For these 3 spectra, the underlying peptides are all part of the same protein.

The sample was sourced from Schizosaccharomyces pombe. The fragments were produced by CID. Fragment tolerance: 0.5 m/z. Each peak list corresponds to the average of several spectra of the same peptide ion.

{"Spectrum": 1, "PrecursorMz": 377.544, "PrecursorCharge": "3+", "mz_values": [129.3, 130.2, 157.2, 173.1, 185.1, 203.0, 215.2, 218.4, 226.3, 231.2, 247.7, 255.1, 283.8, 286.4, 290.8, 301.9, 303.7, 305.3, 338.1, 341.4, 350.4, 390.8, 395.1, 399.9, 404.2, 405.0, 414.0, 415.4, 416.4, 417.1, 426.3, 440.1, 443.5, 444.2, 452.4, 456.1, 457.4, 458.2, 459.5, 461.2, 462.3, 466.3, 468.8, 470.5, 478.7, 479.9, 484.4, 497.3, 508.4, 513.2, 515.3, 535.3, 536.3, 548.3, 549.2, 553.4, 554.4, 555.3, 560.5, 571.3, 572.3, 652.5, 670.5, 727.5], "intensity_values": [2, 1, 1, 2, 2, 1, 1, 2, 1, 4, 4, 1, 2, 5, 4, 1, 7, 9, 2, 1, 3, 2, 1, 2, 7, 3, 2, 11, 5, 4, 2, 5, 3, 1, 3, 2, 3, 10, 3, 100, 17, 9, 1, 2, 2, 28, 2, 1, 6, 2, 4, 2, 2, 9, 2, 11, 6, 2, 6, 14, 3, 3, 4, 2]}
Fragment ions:
461.2	y5
479.9	y9 2+
462.3	y5 isotope
571.3	b5
415.4	y8 2+
553.4	b5-H2O
458.2	b4
305.3	y3
404.2	y4
508.4	y10 2+
560.5	y6
286.4	b5 2+
670.5	b6
231.2	y5 2+
457.4	b9 2+
572.3	b5 isotope
727.5	b7
Putative peptide: DGERLVGVSAK (almost certain, 99%)

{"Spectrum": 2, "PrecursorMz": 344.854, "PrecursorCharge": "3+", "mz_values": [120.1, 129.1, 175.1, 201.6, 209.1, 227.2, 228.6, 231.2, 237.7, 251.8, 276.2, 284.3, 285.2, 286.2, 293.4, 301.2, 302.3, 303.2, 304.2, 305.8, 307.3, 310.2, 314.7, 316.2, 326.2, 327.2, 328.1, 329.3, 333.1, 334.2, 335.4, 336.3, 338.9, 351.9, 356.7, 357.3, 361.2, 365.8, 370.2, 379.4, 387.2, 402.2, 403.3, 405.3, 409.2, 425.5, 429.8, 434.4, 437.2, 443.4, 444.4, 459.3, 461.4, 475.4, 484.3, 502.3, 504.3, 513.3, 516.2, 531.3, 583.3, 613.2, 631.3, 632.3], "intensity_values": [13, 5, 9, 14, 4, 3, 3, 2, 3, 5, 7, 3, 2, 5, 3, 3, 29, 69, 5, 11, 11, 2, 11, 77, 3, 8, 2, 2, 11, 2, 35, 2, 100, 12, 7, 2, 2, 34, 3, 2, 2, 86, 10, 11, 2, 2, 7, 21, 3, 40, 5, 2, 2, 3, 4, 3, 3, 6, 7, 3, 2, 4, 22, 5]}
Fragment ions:
338.9	prec-H2O 3+
402.2	y3
316.2	b5 2+
303.2	y2
443.4	y7 2+
365.8	b6 2+
631.3	b5
434.4	y7-H2O 2+
201.6	y3 2+
120.1	F immonium
314.7	y5 2+
307.3	b5-H2O 2+
405.3	b3
305.8	y5-H2O 2+
403.3	y3 isotope
175.1	y1
276.2	b2
429.8	b7 2+
286.2	y2-NH3
632.3	b5 isotope
484.3	b4-H2O
531.3	y4
502.3	b4
Putative peptide: FKEPEVQR (almost certain, 99%)

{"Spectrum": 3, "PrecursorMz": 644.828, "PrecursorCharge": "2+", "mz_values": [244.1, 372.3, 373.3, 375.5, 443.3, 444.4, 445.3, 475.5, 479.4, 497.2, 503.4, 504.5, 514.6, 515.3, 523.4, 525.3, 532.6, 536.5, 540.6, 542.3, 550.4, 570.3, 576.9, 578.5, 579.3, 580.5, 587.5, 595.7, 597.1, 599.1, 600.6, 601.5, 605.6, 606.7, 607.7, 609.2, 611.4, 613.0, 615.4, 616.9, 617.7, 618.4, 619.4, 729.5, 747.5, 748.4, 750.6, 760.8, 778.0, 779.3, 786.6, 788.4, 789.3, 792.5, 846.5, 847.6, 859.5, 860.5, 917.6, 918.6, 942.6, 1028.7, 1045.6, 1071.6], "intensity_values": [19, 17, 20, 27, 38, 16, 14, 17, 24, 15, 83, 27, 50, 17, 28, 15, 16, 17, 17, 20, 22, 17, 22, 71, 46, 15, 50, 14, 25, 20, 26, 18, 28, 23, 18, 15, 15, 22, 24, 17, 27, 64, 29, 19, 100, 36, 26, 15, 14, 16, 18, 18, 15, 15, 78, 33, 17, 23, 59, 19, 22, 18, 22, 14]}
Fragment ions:
747.5	y6
503.4	y4
846.5	y7
618.4	y5
917.6	y8
587.5	y10 2+
443.3	b4
748.4	y6 isotope
847.6	y7 isotope
619.4	y5 isotope
523.4	y9 2+
504.5	y4 isotope
1045.6	y9
373.3	y3-NH3
542.3	b5
918.6	y8 isotope
244.1	b2
729.5	y6-H2O
372.3	b3 or y3-H2O
525.3	b5-NH3
Putative peptide: DQQAVEDLRSK (almost certain, 99%)

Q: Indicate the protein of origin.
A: Iron-sulfur cluster biogenesis chaperone, mitochondrial (ssc1, P22774).

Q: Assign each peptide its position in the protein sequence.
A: DGERLVGVSAK (93-103), FKEPEVQR (125-132), DQQAVEDLRSK (601-611).

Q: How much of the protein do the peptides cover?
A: They account for 30 of the protein's 674 residues (4%).